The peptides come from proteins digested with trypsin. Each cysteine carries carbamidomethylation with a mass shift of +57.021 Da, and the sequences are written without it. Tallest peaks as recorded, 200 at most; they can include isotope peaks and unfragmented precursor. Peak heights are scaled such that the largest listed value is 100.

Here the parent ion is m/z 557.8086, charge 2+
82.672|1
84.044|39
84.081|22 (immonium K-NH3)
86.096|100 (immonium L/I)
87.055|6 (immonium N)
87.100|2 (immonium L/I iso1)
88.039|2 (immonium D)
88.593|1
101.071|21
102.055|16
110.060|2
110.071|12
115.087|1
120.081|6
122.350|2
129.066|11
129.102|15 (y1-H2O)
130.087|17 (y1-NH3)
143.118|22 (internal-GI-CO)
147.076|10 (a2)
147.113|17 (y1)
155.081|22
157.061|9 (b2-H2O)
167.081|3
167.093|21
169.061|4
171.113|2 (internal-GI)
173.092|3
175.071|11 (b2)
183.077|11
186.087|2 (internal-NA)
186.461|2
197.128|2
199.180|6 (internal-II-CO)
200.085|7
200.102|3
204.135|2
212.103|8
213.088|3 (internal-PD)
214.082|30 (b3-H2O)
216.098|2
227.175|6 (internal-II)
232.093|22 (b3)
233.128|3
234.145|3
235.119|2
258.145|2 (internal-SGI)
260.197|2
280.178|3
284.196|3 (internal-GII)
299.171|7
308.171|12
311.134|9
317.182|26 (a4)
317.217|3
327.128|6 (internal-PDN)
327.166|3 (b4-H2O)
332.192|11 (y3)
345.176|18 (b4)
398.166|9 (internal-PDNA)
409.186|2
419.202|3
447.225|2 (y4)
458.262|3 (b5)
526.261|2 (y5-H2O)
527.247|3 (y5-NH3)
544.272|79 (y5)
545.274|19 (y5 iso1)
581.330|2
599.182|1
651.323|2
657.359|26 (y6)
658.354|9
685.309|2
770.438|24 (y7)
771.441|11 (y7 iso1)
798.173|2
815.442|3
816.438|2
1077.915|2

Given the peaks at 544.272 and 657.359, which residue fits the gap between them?
They sit 113.087 apart, and that matches leucine or isoleucine (L/I) (residue mass 113.084).

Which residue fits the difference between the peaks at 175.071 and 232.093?
The match is glycine (G): gap 57.022, residue mass 57.021.

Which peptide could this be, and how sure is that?
SSGIIIPDNAK (99%)

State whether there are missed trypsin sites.
The peptide contains none.